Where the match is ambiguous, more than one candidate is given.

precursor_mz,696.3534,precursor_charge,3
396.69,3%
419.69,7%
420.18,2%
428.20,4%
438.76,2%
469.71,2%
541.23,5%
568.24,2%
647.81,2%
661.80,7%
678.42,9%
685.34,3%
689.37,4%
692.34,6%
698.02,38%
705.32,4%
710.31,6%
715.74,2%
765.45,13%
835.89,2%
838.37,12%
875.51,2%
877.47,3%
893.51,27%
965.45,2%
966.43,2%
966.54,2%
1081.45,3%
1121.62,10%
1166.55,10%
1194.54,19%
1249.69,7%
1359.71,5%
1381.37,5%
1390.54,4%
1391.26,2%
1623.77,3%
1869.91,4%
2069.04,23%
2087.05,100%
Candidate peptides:
  TAEHEAAQQDLQSK(hib)FVAK (0.90)
Modified residues: hydroxyisobutyrylation on K14; Chemical formula: C90H143N25O32; Precursor error: +2.5 ppm; Bonds covered: 10 of 17; Protein: Kinectin (Ktn1, Q61595); Protein positions: 511-528; Observed mass: 2086.038 Da
Peak identities:
- 2087.05: precursor+
- 893.51: y7+
- 1194.54: b11+
- 765.45: y6+
- 838.37: b8+
- 1121.62: y9+
- 1166.55: a11+
- 678.42: y5+
- 419.69: b8++
- 1249.69: y10+
- 661.80: b12++
- 710.31: b7+
- 1359.71: y11-H2O+
- 541.23: b10++
- 1869.91: b16+
- 705.32: b13++
- 689.37: y11++
- 1623.77: b14+
- 1081.45: b10+
- 568.24: b5+
- 875.51: y7-H2O+
- 966.43: b9+

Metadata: Species of origin: Mus musculus. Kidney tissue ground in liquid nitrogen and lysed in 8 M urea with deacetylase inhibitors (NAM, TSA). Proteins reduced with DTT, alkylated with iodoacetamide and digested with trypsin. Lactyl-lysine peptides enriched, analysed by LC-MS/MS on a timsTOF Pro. The protease here was trypsin. Tandem mass spectra were obtained on timsTOF Pro. The peak lists were processed by MaxQuant, which moves fragments of known charge to their 1+ m/z.